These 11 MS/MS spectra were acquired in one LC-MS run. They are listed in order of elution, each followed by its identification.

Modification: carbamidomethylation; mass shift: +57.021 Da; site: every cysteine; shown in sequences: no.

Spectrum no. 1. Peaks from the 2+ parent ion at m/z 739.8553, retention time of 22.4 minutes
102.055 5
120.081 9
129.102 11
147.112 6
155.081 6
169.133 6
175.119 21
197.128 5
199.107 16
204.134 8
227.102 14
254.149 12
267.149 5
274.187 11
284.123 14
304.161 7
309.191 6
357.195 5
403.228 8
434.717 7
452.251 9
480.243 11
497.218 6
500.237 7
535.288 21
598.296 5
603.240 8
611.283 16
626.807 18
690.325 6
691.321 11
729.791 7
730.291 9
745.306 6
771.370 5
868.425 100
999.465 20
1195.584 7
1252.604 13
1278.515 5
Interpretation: PEGPVMPGSHSVER
Probability: 99%
Calculated monoisotopic mass: 1477.6984 Da
Fragment assignments:
102.055 5 E immonium
120.081 9 ?
129.102 11 ?
147.112 6 ?
155.081 6 internal GP
169.133 6 internal PV-CO
175.119 21 y1
197.128 5 internal PV
199.107 16 a2
204.134 8 ?
227.102 14 b2
254.149 12 internal GPV
267.149 5 ?
274.187 11 ?
284.123 14 b3
304.161 7 y2
309.191 6 ?
357.195 5 ?
403.228 8 y3
434.717 7 y8^2+
452.251 9 a5
480.243 11 b5
497.218 6 ?
500.237 7 y9^2+
535.288 21 ?
598.296 5 y11^2+
603.240 8 ?
611.283 16 b6
626.807 18 y12^2+
690.325 6 b7-H2O
691.321 11 y13^2+
729.791 7 ?
730.291 9 ?
745.306 6 ?
771.370 5 y7
868.425 100 y8
999.465 20 y9
1195.584 7 y11
1252.604 13 y12
1278.515 5 ?

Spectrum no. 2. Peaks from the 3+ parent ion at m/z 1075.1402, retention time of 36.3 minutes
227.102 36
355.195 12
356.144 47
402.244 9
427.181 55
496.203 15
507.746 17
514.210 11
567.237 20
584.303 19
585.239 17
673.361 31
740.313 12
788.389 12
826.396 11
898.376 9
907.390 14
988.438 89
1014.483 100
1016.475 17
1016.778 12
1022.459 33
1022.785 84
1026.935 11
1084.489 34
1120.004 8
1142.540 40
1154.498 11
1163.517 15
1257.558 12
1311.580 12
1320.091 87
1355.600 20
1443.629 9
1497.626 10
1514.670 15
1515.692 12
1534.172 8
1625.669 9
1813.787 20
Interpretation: SAPEEAPTDSAPEKPSDAGEDGAPEDAAEVGAR
Probability: 90%
Calculated monoisotopic mass: 3222.4073 Da
Fragment assignments:
227.102 36 internal PE
355.195 12 internal PEK
356.144 47 internal PEE
402.244 9 y4
427.181 55 internal APEE
496.203 15 b5-H2O
507.746 17 y10^2+
514.210 11 b5
567.237 20 b6-H2O
584.303 19 ?
585.239 17 ?
673.361 31 y7
740.313 12 ?
788.389 12 y8
826.396 11 ?
898.376 9 b9
907.390 14 y19^2+
988.438 89 ?
1014.483 100 y10
1016.475 17 ?
1016.778 12 ?
1022.459 33 ?
1022.785 84 ?
1026.935 11 ?
1084.489 34 y22^2+
1120.004 8 y23^2+
1142.540 40 y12
1154.498 11 ?
1163.517 15 y24^2+
1257.558 12 y13
1311.580 12 y27-NH3^2+
1320.091 87 y27^2+
1355.600 20 y28^2+
1443.629 9 y15
1497.626 10 y16-NH3
1514.670 15 y16
1515.692 12 ?
1534.172 8 ?
1625.669 9 ?
1813.787 20 y19

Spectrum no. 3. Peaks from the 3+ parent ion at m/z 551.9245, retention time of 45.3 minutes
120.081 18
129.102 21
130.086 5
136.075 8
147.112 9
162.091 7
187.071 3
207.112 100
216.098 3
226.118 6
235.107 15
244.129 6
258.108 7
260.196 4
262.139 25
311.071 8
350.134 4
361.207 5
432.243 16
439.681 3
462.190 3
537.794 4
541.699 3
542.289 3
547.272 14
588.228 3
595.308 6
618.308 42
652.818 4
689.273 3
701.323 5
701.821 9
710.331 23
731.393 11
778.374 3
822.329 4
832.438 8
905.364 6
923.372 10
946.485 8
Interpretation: SFDDDKNTLADAVDK
Probability: 99%
Calculated monoisotopic mass: 1652.7530 Da
Fragment assignments:
120.081 18 F immonium
129.102 21 y1-H2O
130.086 5 y1-NH3
136.075 8 ?
147.112 9 y1
162.091 7 ?
187.071 3 internal AD
207.112 100 a2
216.098 3 internal NT
226.118 6 ?
235.107 15 b2
244.129 6 y2-H2O
258.108 7 internal ADA
260.196 4 ?
262.139 25 y2
311.071 8 ?
350.134 4 b3
361.207 5 y3
432.243 16 y4
439.681 3 ?
462.190 3 b8^2+
537.794 4 y10^2+
541.699 3 ?
542.289 3 ?
547.272 14 y5
588.228 3 ?
595.308 6 y11^2+
618.308 42 y6
652.818 4 y12^2+
689.273 3 ?
701.323 5 y13-H2O^2+
701.821 9 y13-NH3^2+
710.331 23 y13^2+
731.393 11 y7
778.374 3 ?
822.329 4 b7
832.438 8 y8
905.364 6 b8-H2O
923.372 10 b8
946.485 8 y9

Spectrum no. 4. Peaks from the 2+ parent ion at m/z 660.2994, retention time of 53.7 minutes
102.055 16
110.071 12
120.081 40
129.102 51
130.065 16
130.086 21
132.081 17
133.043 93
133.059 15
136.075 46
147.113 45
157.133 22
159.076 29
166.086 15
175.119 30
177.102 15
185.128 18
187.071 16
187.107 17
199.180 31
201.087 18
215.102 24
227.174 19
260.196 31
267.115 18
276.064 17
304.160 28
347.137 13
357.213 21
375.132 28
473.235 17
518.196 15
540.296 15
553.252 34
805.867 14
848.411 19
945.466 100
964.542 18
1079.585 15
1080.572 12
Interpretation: VDCPDESWALK
Probability: 99%
Calculated monoisotopic mass: 1318.5864 Da
Fragment assignments:
102.055 16 E immonium
110.071 12 ?
120.081 40 ?
129.102 51 y1-H2O
130.065 16 ?
130.086 21 y1-NH3
132.081 17 ?
133.043 93 C(cam) immonium
133.059 15 ?
136.075 46 ?
147.113 45 y1
157.133 22 ?
159.076 29 ?
166.086 15 ?
175.119 30 ?
177.102 15 ?
185.128 18 ?
187.071 16 ?
187.107 17 a2
199.180 31 ?
201.087 18 ?
215.102 24 b2
227.174 19 ?
260.196 31 y2
267.115 18 ?
276.064 17 ?
304.160 28 ?
347.137 13 a3
357.213 21 ?
375.132 28 b3
473.235 17 y8^2+
518.196 15 ?
540.296 15 ?
553.252 34 y9^2+
805.867 14 ?
848.411 19 y7
945.466 100 y8
964.542 18 ?
1079.585 15 ?
1080.572 12 ?

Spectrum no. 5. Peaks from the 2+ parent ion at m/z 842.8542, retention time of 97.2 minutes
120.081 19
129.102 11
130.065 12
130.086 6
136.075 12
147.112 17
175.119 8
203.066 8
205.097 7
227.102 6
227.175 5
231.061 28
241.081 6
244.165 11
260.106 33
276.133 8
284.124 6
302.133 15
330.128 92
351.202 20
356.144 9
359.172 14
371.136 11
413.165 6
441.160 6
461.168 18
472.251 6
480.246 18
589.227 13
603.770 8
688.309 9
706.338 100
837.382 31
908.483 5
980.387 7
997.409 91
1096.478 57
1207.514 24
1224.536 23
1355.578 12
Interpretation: DDVMQVCMPEEGFK
Probability: 99%
Calculated monoisotopic mass: 1683.6943 Da
Fragment assignments:
120.081 19 F immonium
129.102 11 y1-H2O
130.065 12 ?
130.086 6 y1-NH3
136.075 12 ?
147.112 17 y1
175.119 8 ?
203.066 8 a2
205.097 7 internal GF
227.102 6 internal PE
227.175 5 ?
231.061 28 b2
241.081 6 ?
244.165 11 ?
260.106 33 internal MQ
276.133 8 ?
284.124 6 ?
302.133 15 a3
330.128 92 b3
351.202 20 y3
356.144 9 internal PEE
359.172 14 internal VMQ
371.136 11 ?
413.165 6 internal PEEG
441.160 6 ?
461.168 18 b4
472.251 6 ?
480.246 18 y4
589.227 13 b5
603.770 8 y10-H2O^2+
688.309 9 ?
706.338 100 y6
837.382 31 y7
908.483 5 ?
980.387 7 y8-NH3
997.409 91 y8
1096.478 57 y9
1207.514 24 y10-NH3
1224.536 23 y10
1355.578 12 y11

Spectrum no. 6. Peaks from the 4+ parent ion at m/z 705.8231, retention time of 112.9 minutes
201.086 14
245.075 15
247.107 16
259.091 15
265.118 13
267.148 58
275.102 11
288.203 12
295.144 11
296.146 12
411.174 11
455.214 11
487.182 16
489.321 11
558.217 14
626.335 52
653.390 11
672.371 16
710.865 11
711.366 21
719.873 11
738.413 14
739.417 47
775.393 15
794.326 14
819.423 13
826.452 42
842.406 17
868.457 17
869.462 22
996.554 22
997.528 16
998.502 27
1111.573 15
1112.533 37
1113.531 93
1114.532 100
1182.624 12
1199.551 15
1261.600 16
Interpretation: EYETAEMAEEAQQQADGLSLGGSHLR
Probability: 90%
Calculated monoisotopic mass: 2819.2668 Da
Fragment assignments:
201.086 14 ?
245.075 15 ?
247.107 16 ?
259.091 15 ?
265.118 13 a2
267.148 58 ?
275.102 11 b2-H2O
288.203 12 y2
295.144 11 ?
296.146 12 ?
411.174 11 ?
455.214 11 ?
487.182 16 ?
489.321 11 ?
558.217 14 ?
626.335 52 y6
653.390 11 ?
672.371 16 ?
710.865 11 y14-H2O^2+
711.366 21 y14-NH3^2+
719.873 11 y14^2+
738.413 14 ?
739.417 47 y7
775.393 15 y15-NH3^2+
794.326 14 ?
819.423 13 y16^2+
826.452 42 y8
842.406 17 ?
868.457 17 ?
869.462 22 ?
996.554 22 y10
997.528 16 ?
998.502 27 ?
1111.573 15 y11
1112.533 37 ?
1113.531 93 ?
1114.532 100 ?
1182.624 12 y12
1199.551 15 ?
1261.600 16 ?

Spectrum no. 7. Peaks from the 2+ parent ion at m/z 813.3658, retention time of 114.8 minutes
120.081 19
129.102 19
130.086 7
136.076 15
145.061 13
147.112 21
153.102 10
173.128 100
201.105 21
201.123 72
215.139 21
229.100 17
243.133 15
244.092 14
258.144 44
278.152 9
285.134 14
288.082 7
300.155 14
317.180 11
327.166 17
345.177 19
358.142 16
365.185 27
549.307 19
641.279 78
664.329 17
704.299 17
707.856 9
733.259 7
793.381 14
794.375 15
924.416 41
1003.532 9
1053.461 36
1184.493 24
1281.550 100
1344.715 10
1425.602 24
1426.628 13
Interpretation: SLGSPMEMEDALSMK
Probability: 99%
Calculated monoisotopic mass: 1624.7147 Da
Fragment assignments:
120.081 19 ?
129.102 19 y1-H2O
130.086 7 y1-NH3
136.076 15 ?
145.061 13 internal GS
147.112 21 y1
153.102 10 ?
173.128 100 a2
201.105 21 internal PM-CO
201.123 72 b2
215.139 21 ?
229.100 17 internal PM
243.133 15 ?
244.092 14 ?
258.144 44 b3
278.152 9 y2
285.134 14 ?
288.082 7 ?
300.155 14 internal DAL
317.180 11 a4
327.166 17 b4-H2O
345.177 19 b4
358.142 16 internal PME
365.185 27 y3
549.307 19 y5
641.279 78 y11^2+
664.329 17 y6
704.299 17 y13-H2O^2+
707.856 9 ?
733.259 7 ?
793.381 14 y7
794.375 15 ?
924.416 41 y8
1003.532 9 ?
1053.461 36 y9
1184.493 24 y10
1281.550 100 y11
1344.715 10 ?
1425.602 24 y13
1426.628 13 ?

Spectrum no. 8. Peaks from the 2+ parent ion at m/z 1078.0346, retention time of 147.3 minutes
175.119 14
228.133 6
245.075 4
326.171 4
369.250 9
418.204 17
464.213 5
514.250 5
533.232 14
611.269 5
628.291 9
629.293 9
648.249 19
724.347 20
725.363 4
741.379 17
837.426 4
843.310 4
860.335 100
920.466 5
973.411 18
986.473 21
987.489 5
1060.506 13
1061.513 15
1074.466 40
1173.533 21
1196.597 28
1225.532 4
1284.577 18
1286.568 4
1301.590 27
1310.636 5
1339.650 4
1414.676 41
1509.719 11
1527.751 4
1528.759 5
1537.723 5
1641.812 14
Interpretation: GVEDLNIIQVTIPDDDNER
Probability: 90%
Calculated monoisotopic mass: 2154.0441 Da
Fragment assignments:
175.119 14 y1
228.133 6 internal LN
245.075 4 internal ED
326.171 4 internal IPD
369.250 9 ?
418.204 17 y3
464.213 5 ?
514.250 5 b5
533.232 14 y4
611.269 5 b6-NH3
628.291 9 b6
629.293 9 ?
648.249 19 y5
724.347 20 b7-NH3
725.363 4 ?
741.379 17 b7
837.426 4 b8-NH3
843.310 4 y7-NH3
860.335 100 y7
920.466 5 ?
973.411 18 y8
986.473 21 ?
987.489 5 ?
1060.506 13 ?
1061.513 15 ?
1074.466 40 y9
1173.533 21 y10
1196.597 28 ?
1225.532 4 ?
1284.577 18 y11-NH3
1286.568 4 ?
1301.590 27 y11
1310.636 5 ?
1339.650 4 ?
1414.676 41 y12
1509.719 11 ?
1527.751 4 y13
1528.759 5 y13 iso1
1537.723 5 ?
1641.812 14 y14

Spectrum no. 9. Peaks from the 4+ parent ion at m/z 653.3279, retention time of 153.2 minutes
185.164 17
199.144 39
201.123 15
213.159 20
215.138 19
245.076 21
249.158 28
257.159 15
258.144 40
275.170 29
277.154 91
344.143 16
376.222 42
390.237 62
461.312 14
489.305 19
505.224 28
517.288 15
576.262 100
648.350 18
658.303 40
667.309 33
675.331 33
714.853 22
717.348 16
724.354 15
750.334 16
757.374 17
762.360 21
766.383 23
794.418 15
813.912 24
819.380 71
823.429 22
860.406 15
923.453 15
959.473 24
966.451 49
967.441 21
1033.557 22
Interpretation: VVEDVSWHLLHESLFGSVADDQK
Probability: 90%
Calculated monoisotopic mass: 2609.2762 Da
Fragment assignments:
185.164 17 ?
199.144 39 b2
201.123 15 internal SL
213.159 20 ?
215.138 19 ?
245.076 21 internal ED
249.158 28 ?
257.159 15 y2-H2O
258.144 40 y2-NH3
275.170 29 y2
277.154 91 ?
344.143 16 internal VED
376.222 42 ?
390.237 62 ?
461.312 14 ?
489.305 19 ?
505.224 28 y4
517.288 15 ?
576.262 100 y5
648.350 18 ?
658.303 40 y6-NH3
667.309 33 ?
675.331 33 y6
714.853 22 ?
717.348 16 ?
724.354 15 ?
750.334 16 ?
757.374 17 b13-H2O^2+
762.360 21 y7
766.383 23 b13^2+
794.418 15 ?
813.912 24 b14-H2O^2+
819.380 71 y8
823.429 22 ?
860.406 15 ?
923.453 15 ?
959.473 24 b17-H2O^2+
966.451 49 y9
967.441 21 ?
1033.557 22 ?

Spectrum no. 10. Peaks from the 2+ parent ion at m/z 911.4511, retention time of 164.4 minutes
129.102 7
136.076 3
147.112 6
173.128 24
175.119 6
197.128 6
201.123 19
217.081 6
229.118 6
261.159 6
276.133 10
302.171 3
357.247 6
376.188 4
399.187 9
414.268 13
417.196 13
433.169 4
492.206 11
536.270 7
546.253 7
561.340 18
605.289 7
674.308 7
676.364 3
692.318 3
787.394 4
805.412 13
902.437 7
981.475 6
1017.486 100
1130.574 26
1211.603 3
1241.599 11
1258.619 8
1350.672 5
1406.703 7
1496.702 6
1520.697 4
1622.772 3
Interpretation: SITDFQLPDEDFGPLK
Probability: 99%
Calculated monoisotopic mass: 1820.8832 Da
Fragment assignments:
129.102 7 y1-H2O
136.076 3 ?
147.112 6 y1
173.128 24 a2
175.119 6 ?
197.128 6 ?
201.123 19 b2
217.081 6 internal TD
229.118 6 ?
261.159 6 ?
276.133 10 internal FQ
302.171 3 b3
357.247 6 y3
376.188 4 ?
399.187 9 b4-H2O
414.268 13 y4
417.196 13 b4
433.169 4 ?
492.206 11 internal TDFQ
536.270 7 ?
546.253 7 b5-H2O
561.340 18 y5
605.289 7 ?
674.308 7 b6-H2O
676.364 3 y6
692.318 3 b6
787.394 4 b7-H2O
805.412 13 b7
902.437 7 precursor-H2O^2+
981.475 6 ?
1017.486 100 b9
1130.574 26 y10
1211.603 3 ?
1241.599 11 y11-NH3
1258.619 8 y11
1350.672 5 ?
1406.703 7 ?
1496.702 6 ?
1520.697 4 y13
1622.772 3 ?

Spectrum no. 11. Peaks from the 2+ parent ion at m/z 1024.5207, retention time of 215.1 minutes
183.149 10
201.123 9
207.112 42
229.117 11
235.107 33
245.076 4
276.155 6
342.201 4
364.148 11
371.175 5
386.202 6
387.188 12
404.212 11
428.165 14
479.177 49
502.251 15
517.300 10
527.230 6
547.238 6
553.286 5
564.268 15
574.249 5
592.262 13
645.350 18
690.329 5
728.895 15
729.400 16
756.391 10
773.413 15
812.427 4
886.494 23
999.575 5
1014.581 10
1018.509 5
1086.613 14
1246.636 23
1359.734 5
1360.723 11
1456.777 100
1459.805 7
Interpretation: SFEDLPLCSILQQIQEK
Probability: 99%
Calculated monoisotopic mass: 2047.0296 Da
Fragment assignments:
183.149 10 ?
201.123 9 internal SI
207.112 42 a2
229.117 11 internal DL
235.107 33 b2
245.076 4 internal ED
276.155 6 y2
342.201 4 ?
364.148 11 b3
371.175 5 internal PLC
386.202 6 y3-H2O
387.188 12 y3-NH3
404.212 11 y3
428.165 14 ?
479.177 49 b4
502.251 15 ?
517.300 10 y4
527.230 6 ?
547.238 6 ?
553.286 5 ?
564.268 15 a5
574.249 5 b5-H2O
592.262 13 b5
645.350 18 y5
690.329 5 ?
728.895 15 y12^2+
729.400 16 y12^2+ iso1
756.391 10 y6-NH3
773.413 15 y6
812.427 4 ?
886.494 23 y7
999.575 5 y8
1014.581 10 ?
1018.509 5 ?
1086.613 14 y9
1246.636 23 y10
1359.734 5 y11
1360.723 11 ?
1456.777 100 y12
1459.805 7 ?

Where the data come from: The sample comes from Homo sapiens. Sample conditions: strain: K562; treatment: none (nuclear proteome); extract: nuclear extract, FASP digest; method: label-free, SAX fractionation; fraction: SAX pH 3. Acquired with HCD fragmentation.